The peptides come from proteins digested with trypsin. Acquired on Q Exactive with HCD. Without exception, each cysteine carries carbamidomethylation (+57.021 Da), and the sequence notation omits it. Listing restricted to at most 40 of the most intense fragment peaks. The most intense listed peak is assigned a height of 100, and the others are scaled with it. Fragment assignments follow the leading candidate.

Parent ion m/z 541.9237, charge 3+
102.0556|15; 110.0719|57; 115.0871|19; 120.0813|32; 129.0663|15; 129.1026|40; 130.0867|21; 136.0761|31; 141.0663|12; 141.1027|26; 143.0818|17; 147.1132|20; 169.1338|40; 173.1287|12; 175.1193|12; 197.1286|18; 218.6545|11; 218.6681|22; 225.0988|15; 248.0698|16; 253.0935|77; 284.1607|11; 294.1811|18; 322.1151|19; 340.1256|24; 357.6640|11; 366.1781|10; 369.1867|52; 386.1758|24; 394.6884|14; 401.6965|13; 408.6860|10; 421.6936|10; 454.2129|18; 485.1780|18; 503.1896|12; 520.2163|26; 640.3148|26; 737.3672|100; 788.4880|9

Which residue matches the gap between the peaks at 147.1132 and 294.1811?
Measured gap 147.0679 versus residue mass 147.0684: a match to phenylalanine (F).

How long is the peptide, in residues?
A total of 13 residues.

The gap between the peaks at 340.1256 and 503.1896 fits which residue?
Measured gap 163.0640 versus residue mass 163.0633: a match to tyrosine (Y).

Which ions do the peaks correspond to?
y1 = 147.1132, y2 = 294.1811, y3 = 454.2129, y5 = 640.3148, y6 = 737.3672, y6++ = 369.1867, b2 = 253.0935, b3 = 340.1256, b4 = 503.1896, b6++ = 408.6860, y1-H2O = 129.1026, y1-NH3 = 130.0867, b3-H2O = 322.1151, b4-H2O = 485.1780, a2 = 225.0988, internal-AA-CO = 115.0871, internal-AA = 143.0818, internal-PV-CO = 169.1338, internal-PV = 197.1286, internal-SC = 248.0698, internal-PVS = 284.1607, imm H = 110.0719, imm F = 120.0813, imm Y = 136.0761

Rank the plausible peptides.
1) DHSYK[GG]AAPVSCFK | 99%

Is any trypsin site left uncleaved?
Missed cleavages: none.

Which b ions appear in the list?
b2, b3, b4 and b6.